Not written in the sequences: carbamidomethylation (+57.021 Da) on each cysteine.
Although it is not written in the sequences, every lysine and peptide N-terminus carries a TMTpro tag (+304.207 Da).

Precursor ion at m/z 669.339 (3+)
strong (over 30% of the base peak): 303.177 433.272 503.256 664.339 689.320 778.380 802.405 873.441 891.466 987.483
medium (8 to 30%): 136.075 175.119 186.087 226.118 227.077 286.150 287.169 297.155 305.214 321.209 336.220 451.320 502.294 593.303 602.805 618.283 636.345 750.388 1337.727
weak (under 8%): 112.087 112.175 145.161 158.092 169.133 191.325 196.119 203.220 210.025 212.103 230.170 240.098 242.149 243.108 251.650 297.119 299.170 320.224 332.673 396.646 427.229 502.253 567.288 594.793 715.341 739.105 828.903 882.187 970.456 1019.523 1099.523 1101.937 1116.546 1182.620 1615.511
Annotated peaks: {"175.12": "y1", "303.18": "y2", "503.26": "y4", "618.28": "y5", "689.32": "y6", "802.41": "y7", "873.44": "y8", "987.48": "y9", "433.27": "b1", "593.30": "b2", "664.34": "b3", "778.38": "b4", "891.47": "b5", "1019.52": "b6", "158.09": "y1-NH3", "286.15": "y2-NH3", "970.46": "y9-NH3", "1116.55": "b7-NH3", "636.35": "a3", "750.39": "a4", "186.09": "int AN", "242.15": "int LQ", "243.11": "int QN", "299.17": "int ANL", "427.23": "int ANLQ", "112.09": "Imm-R-NH3", "305.21": "intact tag"}
Likeliest peptide: QCANLQNAIADAEQR, probability 99%
Modifications: only the fixed ones; Molecular formula: C75[13C]7H137N25[15N]2O29S; Explained intensity: 68%; Cleavages seen: 13 of 14; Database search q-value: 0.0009; Organism: Homo sapiens; Residues the ladder does not order: A12-E13

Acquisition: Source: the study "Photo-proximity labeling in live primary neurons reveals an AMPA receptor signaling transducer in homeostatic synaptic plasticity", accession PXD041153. Species sampled: Rattus norvegicus. Photo-proximity labeling with antibody-conjugated flavin photocatalysts was used in live primary rat neurons to biotinylate and recover proteins near the GluA1 subunit of AMPA receptors. Enriched proteins were quantified by TMT multiplexed proteomics to find interactors, leading to a calcium sensor involved in homeostatic plasticity. Recorded for this sample: material: primary neurons. Proteolytic enzyme: trypsin. Run on Orbitrap Exploris 480. Charge deconvolution was applied to those fragments whose charge was readable.